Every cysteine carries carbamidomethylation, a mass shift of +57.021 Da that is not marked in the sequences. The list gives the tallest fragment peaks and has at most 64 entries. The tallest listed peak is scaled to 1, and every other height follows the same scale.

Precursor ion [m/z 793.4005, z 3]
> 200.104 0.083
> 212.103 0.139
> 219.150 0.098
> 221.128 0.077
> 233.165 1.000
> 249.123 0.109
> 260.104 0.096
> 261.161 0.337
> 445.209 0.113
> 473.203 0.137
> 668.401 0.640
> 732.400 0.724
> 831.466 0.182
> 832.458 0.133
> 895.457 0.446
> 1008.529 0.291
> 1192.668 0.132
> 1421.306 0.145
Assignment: FISGSMAGATAQTFIYPM[Oxidation]EVLK
Confidence: 0.60
Marked peaks:
- int AQ, 200.104
- int TF-CO, 221.128
- a2, 233.165
- int TF, 249.123
- int MAG, 260.104
- b2, 261.161
- int PM[Oxidation]EV, 473.203
- y6-CH4SO, 668.401
- y6, 732.400
- y7-CH4SO, 831.466
- y7, 895.457
- y8, 1008.529
- y10-CH4SO, 1192.668

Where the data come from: The sample was sourced from Mus musculus. For digestion, trypsin was used. Acquired on Q Exactive.